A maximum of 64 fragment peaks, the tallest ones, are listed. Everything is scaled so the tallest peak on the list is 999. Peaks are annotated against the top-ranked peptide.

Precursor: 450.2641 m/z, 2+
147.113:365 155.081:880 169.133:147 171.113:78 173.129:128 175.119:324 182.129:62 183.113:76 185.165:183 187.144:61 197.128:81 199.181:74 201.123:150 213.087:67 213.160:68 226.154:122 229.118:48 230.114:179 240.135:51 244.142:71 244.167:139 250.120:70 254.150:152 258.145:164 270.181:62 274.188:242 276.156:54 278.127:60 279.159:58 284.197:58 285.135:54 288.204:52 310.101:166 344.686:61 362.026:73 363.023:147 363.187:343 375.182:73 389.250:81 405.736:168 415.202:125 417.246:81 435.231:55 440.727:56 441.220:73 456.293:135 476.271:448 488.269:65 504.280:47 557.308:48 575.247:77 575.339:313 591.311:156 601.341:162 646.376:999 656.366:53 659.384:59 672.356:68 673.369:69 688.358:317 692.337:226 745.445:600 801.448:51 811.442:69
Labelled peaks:
m/z 147.113: y1
m/z 155.081: b2
m/z 169.133: internal-PV-CO
m/z 171.113: internal-VA
m/z 173.129: internal-LS-CO
m/z 183.113: internal-LS-H2O
m/z 185.165: internal-VL-CO
m/z 197.128: internal-PV
m/z 201.123: internal-LS
m/z 213.160: internal-VL
m/z 226.154: a3
m/z 254.150: b3
m/z 258.145: y2-H2O
m/z 270.181: internal-VAV
m/z 276.156: y2
m/z 284.197: internal-AVL
m/z 363.187: y3
m/z 476.271: y4
m/z 575.339: y5
m/z 646.376: y6
m/z 745.445: y7
Putative IDs: {"GPVAVLSEK": 0.99}
Theoretical neutral mass: 898.5124 Da; Matched intensity: 56%; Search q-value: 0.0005; Protein match: Round spermatid basic protein 1-like (Rsbn1l, A0A8I6AD71); Location: 10-18; Taxon: Rattus norvegicus; Precursor neutral mass: 898.514 Da

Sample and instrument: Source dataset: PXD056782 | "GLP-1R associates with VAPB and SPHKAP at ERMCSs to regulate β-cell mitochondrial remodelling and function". Origin (species): Rattus norvegicus. The digestion used trypsin. Fragment spectra were generated by HCD and measured on Q Exactive.